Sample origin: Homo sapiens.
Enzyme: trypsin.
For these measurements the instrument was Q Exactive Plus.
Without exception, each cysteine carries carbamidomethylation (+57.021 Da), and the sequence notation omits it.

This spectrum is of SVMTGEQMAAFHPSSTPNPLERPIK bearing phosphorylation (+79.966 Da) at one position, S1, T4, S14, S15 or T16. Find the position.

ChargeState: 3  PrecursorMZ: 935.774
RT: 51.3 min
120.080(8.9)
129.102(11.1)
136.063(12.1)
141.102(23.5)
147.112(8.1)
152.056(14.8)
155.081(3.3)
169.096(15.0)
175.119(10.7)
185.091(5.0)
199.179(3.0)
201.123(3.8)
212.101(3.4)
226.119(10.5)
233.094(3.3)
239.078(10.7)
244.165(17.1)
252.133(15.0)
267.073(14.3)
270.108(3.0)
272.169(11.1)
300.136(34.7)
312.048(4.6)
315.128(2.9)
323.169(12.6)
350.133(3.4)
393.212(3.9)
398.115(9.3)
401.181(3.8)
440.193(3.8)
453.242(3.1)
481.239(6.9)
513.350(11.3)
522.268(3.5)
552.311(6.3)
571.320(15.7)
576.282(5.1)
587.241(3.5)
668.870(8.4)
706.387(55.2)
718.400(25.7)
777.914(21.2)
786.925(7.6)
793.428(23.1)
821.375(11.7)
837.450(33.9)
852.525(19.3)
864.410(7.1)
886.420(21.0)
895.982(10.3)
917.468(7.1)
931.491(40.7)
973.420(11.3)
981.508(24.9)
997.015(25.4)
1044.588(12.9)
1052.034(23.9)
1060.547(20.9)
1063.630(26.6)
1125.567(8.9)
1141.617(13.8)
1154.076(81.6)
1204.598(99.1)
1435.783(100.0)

Ion evidence (b2 at 267.073, b3 at 398.115 and y22 2+ at 1204.598) fits S1, not T4. Ion(s) y21 2+ at 1154.076, y22 2+ at 1204.598 and y13 at 1435.783: match for S1, no match for S14. S1 fits y21 2+ at 1154.076, y22 2+ at 1204.598 and y13 at 1435.783; the alternative, S15, fails to. The site of modification is S1; the peptide is S(+79.97)VMTGEQMAAFHPSSTPNPLERPIK.

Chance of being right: 0.99
Explained peaks: 1435.783: y13; 1204.598: y22 2+; 1154.076: y21 2+; 931.491: y17 2+; 300.136: b3-H3PO4; 1063.630: y9; 718.400: y13 2+; 997.015: y18 2+; 1052.034: y19-H2O 2+; 777.914: y14-H2O 2+; 852.525: y7; 169.096: b2-H3PO4; 267.073: b2; 513.350: y4; 129.102: y1-H2O; 239.078: a2; 895.982: y16 2+; 398.115: b3; 120.080: imm. F; 1125.567: y20 2+; 147.112: y1; 786.925: y14 2+; 185.091: int PS; 401.181: b4-H3PO4; 587.241: b6-H3PO4; 212.101: int PN; 233.094: int MT; 315.128: int GEQ